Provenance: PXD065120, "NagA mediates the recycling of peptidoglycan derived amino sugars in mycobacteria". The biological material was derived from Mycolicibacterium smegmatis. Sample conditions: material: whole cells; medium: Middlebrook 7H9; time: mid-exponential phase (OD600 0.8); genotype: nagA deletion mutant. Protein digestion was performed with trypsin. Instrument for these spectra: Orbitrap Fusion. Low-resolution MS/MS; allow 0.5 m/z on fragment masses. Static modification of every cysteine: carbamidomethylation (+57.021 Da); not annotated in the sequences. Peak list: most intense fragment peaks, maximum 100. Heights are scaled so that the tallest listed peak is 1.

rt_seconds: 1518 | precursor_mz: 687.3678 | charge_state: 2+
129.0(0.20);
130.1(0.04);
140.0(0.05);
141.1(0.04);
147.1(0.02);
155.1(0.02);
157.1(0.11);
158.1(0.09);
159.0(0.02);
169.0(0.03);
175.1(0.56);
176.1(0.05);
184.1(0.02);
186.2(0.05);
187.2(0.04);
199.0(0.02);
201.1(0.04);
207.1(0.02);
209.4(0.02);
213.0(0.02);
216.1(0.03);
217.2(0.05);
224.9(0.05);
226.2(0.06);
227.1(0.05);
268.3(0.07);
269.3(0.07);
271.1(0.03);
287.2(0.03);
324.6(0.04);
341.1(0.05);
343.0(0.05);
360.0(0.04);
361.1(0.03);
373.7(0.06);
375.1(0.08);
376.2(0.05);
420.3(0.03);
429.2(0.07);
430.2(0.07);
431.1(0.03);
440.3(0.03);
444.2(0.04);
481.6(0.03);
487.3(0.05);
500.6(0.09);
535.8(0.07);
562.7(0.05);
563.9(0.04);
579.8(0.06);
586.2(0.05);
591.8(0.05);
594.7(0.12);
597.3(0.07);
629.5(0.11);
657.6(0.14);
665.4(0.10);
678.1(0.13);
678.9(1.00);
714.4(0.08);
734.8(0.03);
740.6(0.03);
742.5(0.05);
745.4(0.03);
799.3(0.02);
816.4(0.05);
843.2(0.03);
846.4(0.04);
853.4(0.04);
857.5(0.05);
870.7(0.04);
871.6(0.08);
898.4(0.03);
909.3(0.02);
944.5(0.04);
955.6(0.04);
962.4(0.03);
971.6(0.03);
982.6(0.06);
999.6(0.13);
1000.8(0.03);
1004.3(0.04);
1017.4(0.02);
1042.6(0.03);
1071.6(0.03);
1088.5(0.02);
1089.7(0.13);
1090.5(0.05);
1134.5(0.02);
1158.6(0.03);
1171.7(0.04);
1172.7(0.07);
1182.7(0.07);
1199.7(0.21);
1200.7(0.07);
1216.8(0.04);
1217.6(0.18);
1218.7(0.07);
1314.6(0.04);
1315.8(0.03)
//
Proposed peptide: RKGWTLQEAER
Certainty: 99%
Modifications: none | Calculated mass: 1372.7211 Da | Precursor mass error: -0.1 ppm | Backbone bonds with an ion: 8 of 10 | Protein match: Methionine synthase (metH, A0QZX6) | Residues: 1224-1234 | Observed mass: 1372.721 Da | Residues whose order the peaks leave open: G3-W4, A9-E10
Marked peaks:
| m/z | ion |
|---|---|
| 129.0 | a1+ |
| 157.1 | y1-H2O+ |
| 175.1 | y1+ |
| 268.3 | b2-NH3+ |
| 375.1 | y3+ |
| 487.3 | y4-NH3+ |
| 500.6 | b8++ |
| 629.5 | b5+ |
| 742.5 | b6+ |
| 745.4 | y6+ |
| 846.4 | y7+ |
| 870.7 | b7+ |
| 971.6 | a8+ |
| 982.6 | b8-NH3+ |
| 999.6 | b8+ |
| 1042.6 | a9+ |
| 1071.6 | y9-H2O+ |
| 1089.7 | y9+ |
| 1090.5 | y9+ isotope |
| 1182.7 | b10-NH3+ |
| 1199.7 | b10+ |
| 1217.6 | y10+ |
| 1218.7 | y10+ isotope |